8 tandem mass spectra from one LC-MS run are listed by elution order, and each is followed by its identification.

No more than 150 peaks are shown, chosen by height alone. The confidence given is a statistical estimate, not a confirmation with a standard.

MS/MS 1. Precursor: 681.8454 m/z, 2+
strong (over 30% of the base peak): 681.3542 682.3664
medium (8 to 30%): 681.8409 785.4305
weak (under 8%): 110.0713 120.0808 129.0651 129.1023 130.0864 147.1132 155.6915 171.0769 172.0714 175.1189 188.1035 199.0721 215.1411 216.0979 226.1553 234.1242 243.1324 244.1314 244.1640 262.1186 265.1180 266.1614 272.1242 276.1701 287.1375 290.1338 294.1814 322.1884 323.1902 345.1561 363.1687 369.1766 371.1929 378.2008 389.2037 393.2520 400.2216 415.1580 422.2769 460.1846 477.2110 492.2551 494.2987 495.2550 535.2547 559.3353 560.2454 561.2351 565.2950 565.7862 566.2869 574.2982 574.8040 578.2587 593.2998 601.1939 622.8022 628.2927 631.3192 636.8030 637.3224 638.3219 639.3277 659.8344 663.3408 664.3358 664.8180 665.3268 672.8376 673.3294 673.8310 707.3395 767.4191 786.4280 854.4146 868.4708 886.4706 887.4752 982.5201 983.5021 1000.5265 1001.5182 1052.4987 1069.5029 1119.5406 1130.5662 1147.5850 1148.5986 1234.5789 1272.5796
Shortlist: {"TNFNTPEHKFK": 0.99}
Mass error: +2.5 ppm
Intensity explained: 33%
Protein: TonB-dependent receptor (Celly_1047, F0RES1)
Observed mass: 1361.676 Da
Assignments: 110.0713: imm H, 120.0808: imm F, 129.1023: y1-H2O, 130.0864: y1-NH3, 147.1132: y1, 188.1035: a2, 199.0721: b2-NH3, 216.0979: b2, 234.1242: int. NF-CO, 262.1186: int. NF, 266.1614: int. HK, 276.1701: y2-H2O, 294.1814: y2, 345.1561: b3-H2O, 363.1687: b3, 422.2769: y3, 460.1846: b4-NH3, 477.2110: b4, 492.2551: y8-NH3 2+, 535.2547: b9 2+, 559.3353: y4, 560.2454: b5-H2O, 561.2351: b5-NH3, 565.2950: y9-H2O 2+, 565.7862: y9-NH3 2+, 566.2869: y9-NH3 2+ 13C, 574.2982: y9 2+, 574.8040: y9 2+ 13C, 578.2587: b5, 622.8022: y10-NH3 2+, 631.3192: y10 2+, 639.3277: int. PEHKF, 672.8376: parent-H2O 2+, 673.3294: parent-NH3 2+, 673.8310: parent-NH3 2+ 13C, 681.8409: parent 2+, 767.4191: y6-H2O, 785.4305: y6, 786.4280: y6 13C, 868.4708: y7-H2O, 886.4706: y7, 887.4752: y7 13C, 982.5201: y8-H2O, 983.5021: y8-NH3, 1000.5265: y8, 1069.5029: b9, 1130.5662: y9-NH3, 1147.5850: y9

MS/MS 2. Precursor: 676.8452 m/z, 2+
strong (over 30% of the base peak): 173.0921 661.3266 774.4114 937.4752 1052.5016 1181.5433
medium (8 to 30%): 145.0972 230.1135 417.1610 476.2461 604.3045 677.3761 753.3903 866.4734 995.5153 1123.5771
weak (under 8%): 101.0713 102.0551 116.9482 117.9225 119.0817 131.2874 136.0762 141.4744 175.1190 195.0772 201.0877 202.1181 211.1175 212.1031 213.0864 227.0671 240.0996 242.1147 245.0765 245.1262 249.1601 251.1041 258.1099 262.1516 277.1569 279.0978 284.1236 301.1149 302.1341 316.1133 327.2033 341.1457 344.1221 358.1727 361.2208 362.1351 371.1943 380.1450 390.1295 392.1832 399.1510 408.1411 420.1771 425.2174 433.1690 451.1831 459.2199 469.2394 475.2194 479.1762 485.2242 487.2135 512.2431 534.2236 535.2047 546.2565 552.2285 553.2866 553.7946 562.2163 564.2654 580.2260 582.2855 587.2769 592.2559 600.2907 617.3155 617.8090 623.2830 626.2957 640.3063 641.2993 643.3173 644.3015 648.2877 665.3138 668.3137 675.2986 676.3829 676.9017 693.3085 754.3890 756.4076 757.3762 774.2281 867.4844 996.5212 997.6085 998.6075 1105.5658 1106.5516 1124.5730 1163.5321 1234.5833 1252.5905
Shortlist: {"TQQEILQSYSR": 0.99}
Mass error: +2.0 ppm
Intensity explained: 20%
Protein: Fmu (Sun) domain protein (Celly_2555, F0RIM8)
Observed mass: 1351.676 Da
Assignments: 101.0713: imm Q, 102.0551: imm E, 136.0762: imm Y, 175.1190: y1, 202.1181: a2, 212.1031: b2-H2O, 213.0864: b2-NH3, 230.1135: b2, 245.1262: y2-NH3, 262.1516: y2, 341.1457: b3-NH3, 358.1727: b3, 425.2174: y3, 459.2199: a4, 487.2135: b4, 512.2431: y4, 553.2866: y9-H2O 2+, 582.2855: b5-H2O, 617.3155: y10-H2O 2+, 617.8090: y10-NH3 2+, 623.2830: y5-NH3, 640.3063: y5, 753.3903: y6, 754.3890: y6 13C, 866.4734: y7, 867.4844: y7 13C, 995.5153: y8, 996.5212: y8 13C, 1105.5658: y9-H2O, 1106.5516: y9-NH3, 1123.5771: y9, 1124.5730: y9 13C
Likely co-fragmented peptide: TAEDYLGQDVSR (2+), giving 173.0921: b2, 302.1341: b3, 361.2208: y3, 417.1610: b4, 476.2461: y4, 580.2260: b5, 604.3045: y5, 661.3266: y6, 693.3085: b6, 774.4114: y7, 937.4752: y8, 1052.5016: y9, 1181.5433: y10

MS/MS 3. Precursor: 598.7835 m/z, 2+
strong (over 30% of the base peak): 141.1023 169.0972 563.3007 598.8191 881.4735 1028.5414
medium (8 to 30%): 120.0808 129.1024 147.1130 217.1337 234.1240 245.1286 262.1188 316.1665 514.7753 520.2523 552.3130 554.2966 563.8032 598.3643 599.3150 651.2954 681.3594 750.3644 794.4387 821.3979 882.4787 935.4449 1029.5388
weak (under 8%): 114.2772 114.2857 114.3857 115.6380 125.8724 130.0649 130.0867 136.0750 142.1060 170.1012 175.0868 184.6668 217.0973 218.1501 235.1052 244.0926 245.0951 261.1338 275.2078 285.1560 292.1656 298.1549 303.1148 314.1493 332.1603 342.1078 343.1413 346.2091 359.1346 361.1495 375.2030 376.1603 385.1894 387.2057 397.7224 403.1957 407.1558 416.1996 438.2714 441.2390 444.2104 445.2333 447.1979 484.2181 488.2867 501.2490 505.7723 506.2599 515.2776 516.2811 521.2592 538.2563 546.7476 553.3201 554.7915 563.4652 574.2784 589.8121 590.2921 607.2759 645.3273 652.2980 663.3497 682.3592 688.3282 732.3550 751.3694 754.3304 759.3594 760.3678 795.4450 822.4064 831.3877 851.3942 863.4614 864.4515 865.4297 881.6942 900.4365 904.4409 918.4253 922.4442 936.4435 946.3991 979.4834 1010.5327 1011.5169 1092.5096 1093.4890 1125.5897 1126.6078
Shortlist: {"NFNAVMC[+71.0371]GAAK": 0.90}
Protein: 3-oxoacid CoA-transferase, A subunit (Celly_1412, F0RHX5)
Observed mass: 1195.552 Da
Assignments: 120.0808: imm F, 129.1024: y1-H2O, 130.0867: y1-NH3, 147.1130: y1, 218.1501: y2, 234.1240: a2, 245.0951: b2-NH3, 262.1188: b2, 285.1560: int. NAV, 303.1148: int. C[+71.0371]GA, 346.2091: y4, 359.1346: b3-NH3, 376.1603: b3, 416.1996: int. NAVM, 447.1979: b4, 520.2523: y5, 521.2592: y5 13C, 651.2954: y6, 652.2980: y6 13C, 750.3644: y7, 751.3694: y7 13C, 821.3979: y8, 822.4064: y8 13C, 918.4253: y9-NH3, 935.4449: y9, 936.4435: y9 13C
Likely co-fragmented peptide: APFSLENYKK (2+), giving 169.0972: b2, 275.2078: y2, 316.1665: b3, 403.1957: b4, 438.2714: y3, 516.2811: b5, 552.3130: y4, 645.3273: b6, 681.3594: y5, 794.4387: y6, 881.4735: y7, 1028.5414: y8, 1125.5897: y9

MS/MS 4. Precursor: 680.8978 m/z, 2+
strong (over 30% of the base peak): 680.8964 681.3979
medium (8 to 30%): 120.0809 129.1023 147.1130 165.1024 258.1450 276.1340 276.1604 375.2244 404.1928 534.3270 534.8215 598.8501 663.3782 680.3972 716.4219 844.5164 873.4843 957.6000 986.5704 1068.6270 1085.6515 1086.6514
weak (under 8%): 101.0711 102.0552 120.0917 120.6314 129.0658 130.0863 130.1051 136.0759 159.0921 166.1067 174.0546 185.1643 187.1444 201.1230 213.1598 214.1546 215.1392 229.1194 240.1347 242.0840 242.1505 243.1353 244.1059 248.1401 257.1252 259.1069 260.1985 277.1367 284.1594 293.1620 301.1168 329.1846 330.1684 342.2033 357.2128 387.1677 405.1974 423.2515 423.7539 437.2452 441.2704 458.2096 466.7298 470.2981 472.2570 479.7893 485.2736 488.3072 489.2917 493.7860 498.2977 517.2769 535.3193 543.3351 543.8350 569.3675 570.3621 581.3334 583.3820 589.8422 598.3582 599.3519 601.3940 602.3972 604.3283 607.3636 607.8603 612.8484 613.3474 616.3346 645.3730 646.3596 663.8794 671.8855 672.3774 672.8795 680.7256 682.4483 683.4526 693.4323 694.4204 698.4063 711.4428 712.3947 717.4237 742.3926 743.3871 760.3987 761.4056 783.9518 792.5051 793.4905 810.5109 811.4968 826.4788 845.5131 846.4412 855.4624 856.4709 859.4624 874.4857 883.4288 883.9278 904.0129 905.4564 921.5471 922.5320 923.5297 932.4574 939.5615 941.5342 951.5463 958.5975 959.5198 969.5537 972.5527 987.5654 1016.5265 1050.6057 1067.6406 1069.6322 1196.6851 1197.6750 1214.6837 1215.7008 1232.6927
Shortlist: {"FQQLKDILVEK": 0.99}
Mass error: +3.6 ppm
Intensity explained: 78%
Protein: DNA-directed RNA polymerase subunit beta (rpoB, F0RA30)
Observed mass: 1359.781 Da
Assignments: 101.0711: imm Q, 102.0552: imm E, 120.0809: imm F, 129.1023: y1-H2O, 130.0863: y1-NH3, 130.1051: y1-H2O 13C, 147.1130: y1, 185.1643: int. LV-CO, 201.1230: int. DI-CO, 213.1598: int. LV, 214.1546: int. QL-CO, 229.1194: int. DI, 242.1505: int. QL, 248.1401: a2, 257.1252: int. QQ, 258.1450: y2-H2O, 259.1069: b2-NH3, 276.1340: b2, 276.1604: y2, 277.1367: b2 13C, 342.2033: int. DIL, 357.2128: y3-H2O, 375.2244: y3, 387.1677: b3-NH3, 404.1928: b3, 405.1974: b3 13C, 437.2452: b7 2+, 441.2704: int. DILV, 470.2981: y4-H2O, 485.2736: b8-NH3 2+, 488.3072: y4, 493.7860: b8 2+, 517.2769: b4, 534.3270: y9-H2O 2+, 534.8215: y9-NH3 2+, 535.3193: y9-NH3 2+ 13C, 543.3351: y9 2+, 543.8350: y9 2+ 13C, 583.3820: y5-H2O, 598.3582: y10-H2O 2+, 598.8501: y10-NH3 2+, 599.3519: y10-NH3 2+ 13C, 601.3940: y5, 602.3972: y5 13C, 607.3636: y10 2+, 607.8603: y10 2+ 13C, 645.3730: b5, 671.8855: parent-H2O 2+, 672.3774: parent-NH3 2+, 672.8795: parent-NH3 2+ 13C, 680.8964: parent 2+, 681.3979: parent 2+ 13C, 698.4063: y6-H2O, 716.4219: y6, 717.4237: y6 13C, 742.3926: b6-H2O, 760.3987: b6, 761.4056: b6 13C, 844.5164: y7, 845.5131: y7 13C, 855.4624: b7-H2O, 856.4709: b7-H2O 13C, 873.4843: b7, 874.4857: b7 13C, 957.6000: y8, 958.5975: y8 13C, 969.5537: b8-NH3, 986.5704: b8, 987.5654: b8 13C, 1067.6406: b9-H2O, 1085.6515: b9, 1086.6514: b9 13C, 1196.6851: b10-H2O, 1214.6837: b10

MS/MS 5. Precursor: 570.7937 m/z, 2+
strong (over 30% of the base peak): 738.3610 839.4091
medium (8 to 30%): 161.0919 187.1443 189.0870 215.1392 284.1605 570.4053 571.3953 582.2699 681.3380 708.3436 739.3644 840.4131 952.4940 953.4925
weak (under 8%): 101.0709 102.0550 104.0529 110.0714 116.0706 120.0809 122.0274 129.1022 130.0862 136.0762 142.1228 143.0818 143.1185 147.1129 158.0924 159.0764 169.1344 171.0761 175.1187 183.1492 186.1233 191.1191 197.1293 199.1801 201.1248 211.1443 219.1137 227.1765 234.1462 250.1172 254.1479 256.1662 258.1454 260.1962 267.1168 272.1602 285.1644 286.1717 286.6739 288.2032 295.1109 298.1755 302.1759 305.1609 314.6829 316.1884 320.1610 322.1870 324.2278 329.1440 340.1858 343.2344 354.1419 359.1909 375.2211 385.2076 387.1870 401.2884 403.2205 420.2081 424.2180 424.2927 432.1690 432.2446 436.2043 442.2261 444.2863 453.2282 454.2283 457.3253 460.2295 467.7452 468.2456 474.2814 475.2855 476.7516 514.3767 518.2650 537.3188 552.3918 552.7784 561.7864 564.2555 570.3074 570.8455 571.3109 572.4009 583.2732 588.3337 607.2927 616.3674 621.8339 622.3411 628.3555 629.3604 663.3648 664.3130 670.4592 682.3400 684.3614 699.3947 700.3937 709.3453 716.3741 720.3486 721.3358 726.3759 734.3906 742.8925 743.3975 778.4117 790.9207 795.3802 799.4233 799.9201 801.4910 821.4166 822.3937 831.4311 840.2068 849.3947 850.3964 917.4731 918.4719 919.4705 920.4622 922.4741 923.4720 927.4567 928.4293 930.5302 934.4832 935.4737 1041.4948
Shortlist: {"AFTITFNNGR": 0.90}
Mass error: +0.4 ppm
Intensity explained: 9%
Protein: Nicotinic acid mononucleotide adenyltransferase (Celly_1102, F0RFI3)
Observed mass: 1139.573 Da
Assignments: 120.0809: imm F, 158.0924: y1-NH3, 175.1187: y1, 191.1191: a2, 219.1137: b2, 320.1610: b3, 453.2282: y8-NH3 2+, 460.2295: y4, 561.7864: parent-H2O 2+, 607.2927: y5, 708.3436: y6, 709.3453: y6 13C, 821.4166: y7, 922.4741: y8, 923.4720: y8 13C
Likely co-fragmented peptide: ILDRGEAGDNVGILLR (3+), giving 227.1765: b2, 288.2032: y2, 401.2884: y3, 571.3953: y5, 670.4592: y6, 927.4567: b9, 1041.4948: b10

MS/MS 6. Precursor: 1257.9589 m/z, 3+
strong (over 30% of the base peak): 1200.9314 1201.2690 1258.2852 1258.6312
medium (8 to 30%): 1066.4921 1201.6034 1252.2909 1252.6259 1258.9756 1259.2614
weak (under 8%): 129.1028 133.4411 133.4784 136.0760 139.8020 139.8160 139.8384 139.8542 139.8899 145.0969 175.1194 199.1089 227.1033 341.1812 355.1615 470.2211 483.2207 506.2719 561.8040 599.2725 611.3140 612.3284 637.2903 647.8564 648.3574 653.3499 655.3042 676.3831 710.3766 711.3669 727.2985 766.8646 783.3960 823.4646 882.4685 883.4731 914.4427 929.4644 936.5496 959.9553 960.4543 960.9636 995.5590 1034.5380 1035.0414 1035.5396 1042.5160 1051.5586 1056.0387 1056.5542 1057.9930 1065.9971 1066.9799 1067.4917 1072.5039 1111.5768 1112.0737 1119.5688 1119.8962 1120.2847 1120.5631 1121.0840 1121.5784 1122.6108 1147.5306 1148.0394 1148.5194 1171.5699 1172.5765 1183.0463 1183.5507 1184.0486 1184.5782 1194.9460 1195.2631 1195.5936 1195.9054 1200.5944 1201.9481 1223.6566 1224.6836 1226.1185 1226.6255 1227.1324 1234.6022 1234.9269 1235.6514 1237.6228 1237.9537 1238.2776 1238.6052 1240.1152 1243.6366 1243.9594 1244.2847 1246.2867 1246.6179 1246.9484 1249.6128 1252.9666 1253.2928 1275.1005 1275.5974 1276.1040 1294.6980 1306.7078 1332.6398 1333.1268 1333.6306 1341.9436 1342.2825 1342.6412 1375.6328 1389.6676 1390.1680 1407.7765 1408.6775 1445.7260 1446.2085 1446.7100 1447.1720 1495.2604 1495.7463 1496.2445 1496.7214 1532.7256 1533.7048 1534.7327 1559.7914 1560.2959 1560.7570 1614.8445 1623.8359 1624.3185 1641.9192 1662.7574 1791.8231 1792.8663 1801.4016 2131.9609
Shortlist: {"ATPEQQKVILDAIAYPDKEEPTYEQNFFSLMR": 0.99}
Mass error: +1.2 ppm
Intensity explained: 24%
Protein: Tat (Twin-arginine translocation) pathway signal sequence domain protein (Celly_2589, F0RIR2)
Observed mass: 3770.855 Da
Assignments: 136.0760: imm Y, 145.0969: a2, 175.1194: y1, 341.1812: int. PDK, 355.1615: int. PEQ, 483.2207: int. PEQQ, 506.2719: y4, 599.2725: int. PDKEE, 611.3140: int. PEQQK, 612.3284: b11 2+, 637.2903: b6-H2O, 647.8564: b12 2+, 648.3574: b12 2+ 13C, 653.3499: y5, 655.3042: b6, 766.8646: y12 2+, 783.3960: b7, 882.4685: b8, 883.4731: b8 13C, 914.4427: y7, 959.9553: y15 2+, 960.4543: y15 2+ 13C, 960.9636: y15 2+ 13C2, 995.5590: b9, 1042.5160: y8, 1056.0387: b19 2+, 1065.9971: y17 2+, 1066.4921: y17 2+ 13C, 1111.5768: b20-H2O 2+, 1112.0737: b20-H2O 2+ 13C, 1120.5631: b20 2+, 1147.5306: y18 2+, 1148.0394: y18 2+ 13C, 1171.5699: y9, 1172.5765: y9 13C, 1183.0463: y19 2+, 1183.5507: y19 2+ 13C, 1184.0486: y19 2+ 13C2, 1200.5944: y30 3+, 1223.6566: b11, 1252.2909: parent-NH3 3+, 1252.6259: parent-NH3 3+ 13C, 1252.9666: parent-NH3 3+ 13C2, 1253.2928: parent-NH3 3+ 13C3, 1275.1005: y21 2+, 1294.6980: b12, 1332.6398: y22 2+, 1407.7765: b13, 1445.7260: y24 2+, 1495.2604: y25 2+, 1532.7256: y12, 1641.9192: b15

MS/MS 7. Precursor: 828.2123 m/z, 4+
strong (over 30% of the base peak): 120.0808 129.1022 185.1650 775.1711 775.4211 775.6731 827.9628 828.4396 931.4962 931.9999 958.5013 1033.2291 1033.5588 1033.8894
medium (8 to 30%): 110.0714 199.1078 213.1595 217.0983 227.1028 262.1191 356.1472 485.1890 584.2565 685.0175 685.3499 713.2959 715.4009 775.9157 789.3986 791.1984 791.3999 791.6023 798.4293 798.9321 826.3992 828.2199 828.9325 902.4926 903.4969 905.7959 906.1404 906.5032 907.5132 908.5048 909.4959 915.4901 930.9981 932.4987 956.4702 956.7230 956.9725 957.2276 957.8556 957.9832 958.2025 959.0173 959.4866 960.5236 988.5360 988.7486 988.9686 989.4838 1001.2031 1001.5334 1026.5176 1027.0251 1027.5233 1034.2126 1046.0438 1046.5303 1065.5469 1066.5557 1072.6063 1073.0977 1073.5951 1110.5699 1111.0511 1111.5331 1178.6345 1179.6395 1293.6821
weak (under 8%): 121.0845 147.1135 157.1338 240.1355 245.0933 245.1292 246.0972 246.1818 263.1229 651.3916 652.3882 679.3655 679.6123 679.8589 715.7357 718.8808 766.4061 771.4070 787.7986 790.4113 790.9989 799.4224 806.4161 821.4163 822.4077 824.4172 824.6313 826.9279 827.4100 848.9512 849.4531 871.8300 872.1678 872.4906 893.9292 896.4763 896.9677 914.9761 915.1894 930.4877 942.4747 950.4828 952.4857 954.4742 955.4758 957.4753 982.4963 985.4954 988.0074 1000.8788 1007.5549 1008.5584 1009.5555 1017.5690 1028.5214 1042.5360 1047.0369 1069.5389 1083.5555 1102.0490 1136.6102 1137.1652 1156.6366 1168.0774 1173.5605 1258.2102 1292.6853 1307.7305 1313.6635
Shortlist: {"LVPEEEVEIKPQISGIIEKIYLEEGVEVK": 0.90}
Mass error: +5.9 ppm
Intensity explained: 31%
Protein: Efflux transporter, RND family, MFP subunit (Celly_1893, F0RCL9)
Observed mass: 3308.820 Da
Assignments: 129.1022: y1-H2O, 147.1135: y1, 185.1650: a2, 213.1595: b2, 246.1818: y2, 715.4009: y19 3+, 715.7357: y19 3+ 13C, 766.4061: y13-NH3 2+, 775.1711: y27 4+, 775.4211: y27 4+ 13C, 775.6731: y27 4+ 13C2, 789.3986: y7, 871.8300: y23 3+, 872.1678: y23 3+ 13C, 872.4906: b16-H2O 2+, 902.4926: y8, 903.4969: y8 13C, 957.8556: y25 3+, 1000.8788: y26 3+, 1033.2291: y27 3+, 1033.5588: y27 3+ 13C, 1033.8894: y27 3+ 13C2, 1065.5469: y9, 1066.5557: y9 13C, 1072.6063: y19 2+, 1178.6345: y10, 1179.6395: y10 13C

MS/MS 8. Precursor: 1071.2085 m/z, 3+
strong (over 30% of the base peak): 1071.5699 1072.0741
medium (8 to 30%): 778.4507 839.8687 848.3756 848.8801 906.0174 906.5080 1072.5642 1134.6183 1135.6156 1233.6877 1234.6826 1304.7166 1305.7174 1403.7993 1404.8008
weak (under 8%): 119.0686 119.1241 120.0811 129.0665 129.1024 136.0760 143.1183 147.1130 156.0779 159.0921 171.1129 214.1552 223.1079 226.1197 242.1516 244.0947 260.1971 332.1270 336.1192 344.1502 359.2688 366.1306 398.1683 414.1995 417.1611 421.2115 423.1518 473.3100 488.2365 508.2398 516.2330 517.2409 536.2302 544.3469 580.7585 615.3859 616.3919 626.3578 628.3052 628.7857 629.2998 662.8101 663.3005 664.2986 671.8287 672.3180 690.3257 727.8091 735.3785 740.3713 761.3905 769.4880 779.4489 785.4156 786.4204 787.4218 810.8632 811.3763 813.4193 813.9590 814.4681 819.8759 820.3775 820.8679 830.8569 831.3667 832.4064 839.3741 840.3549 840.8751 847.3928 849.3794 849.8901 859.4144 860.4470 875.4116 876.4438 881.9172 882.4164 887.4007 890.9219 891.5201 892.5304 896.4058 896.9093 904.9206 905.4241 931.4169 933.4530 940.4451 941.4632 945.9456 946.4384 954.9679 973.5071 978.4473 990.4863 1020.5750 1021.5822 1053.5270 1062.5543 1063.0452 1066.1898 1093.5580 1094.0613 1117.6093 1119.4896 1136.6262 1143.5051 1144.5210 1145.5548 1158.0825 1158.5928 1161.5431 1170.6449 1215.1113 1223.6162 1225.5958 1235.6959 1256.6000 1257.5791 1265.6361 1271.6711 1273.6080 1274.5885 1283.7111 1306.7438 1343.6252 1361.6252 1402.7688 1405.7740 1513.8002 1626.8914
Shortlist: {"QISTFMHNSNLSYDGIVAVNEIYAANVIK": 0.99}
Mass error: +0.5 ppm
Intensity explained: 41%
Protein: Transcriptional regulator, LacI family (Celly_2428, F0RHH9)
Observed mass: 3210.604 Da
Assignments: 120.0811: imm F, 129.1024: y1-H2O, 136.0760: imm Y, 143.1183: int. GI-CO, 147.1130: y1, 171.1129: int. GI, 214.1552: a2, 242.1516: b2, 244.0947: int. NE, 260.1971: y2, 336.1192: int. YDG, 359.2688: y3, 366.1306: int. SYD, 414.1995: b7-H2O 2+, 423.1518: int. SYDG, 473.3100: y4, 544.3469: y5, 580.7585: b10 2+, 615.3859: y6, 616.3919: y6 13C, 628.3052: b11-H2O 2+, 628.7857: b11-NH3 2+, 671.8287: b12-H2O 2+, 672.3180: b12-NH3 2+, 690.3257: b6-H2O, 778.4507: y7, 779.4489: y7 13C, 810.8632: b14-H2O 2+, 819.8759: b14 2+, 820.3775: b14 2+ 13C, 839.3741: b15-H2O 2+, 839.8687: b15-NH3 2+, 848.3756: b15 2+, 848.8801: b15 2+ 13C, 849.3794: b15 2+ 13C2, 891.5201: y8, 892.5304: y8 13C, 896.4058: b16-NH3 2+, 896.9093: b16-NH3 2+ 13C, 904.9206: b16 2+, 905.4241: b16 2+ 13C, 945.9456: b17-NH3 2+, 1020.5750: y9, 1021.5822: y9 13C, 1117.6093: y10-NH3, 1134.6183: y10, 1135.6156: y10 13C, 1136.6262: y10 13C2, 1143.5051: b10-NH3, 1233.6877: y11, 1234.6826: y11 13C, 1235.6959: y11 13C2, 1273.6080: b11, 1304.7166: y12, 1305.7174: y12 13C, 1343.6252: b12-NH3, 1361.6252: b25-NH3 2+, 1403.7993: y13, 1404.8008: y13 13C

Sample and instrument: Species listed for the study: Cellulophaga lytica and Pseudosulfitobacter pseudonitzschiae. Experimental condition: material: cells from agar colonies; medium: RMAR agar (1.2% agar). Cleaved with trypsin. Acquisition details: instrument Orbitrap Exploris 480, fragmentation HCD.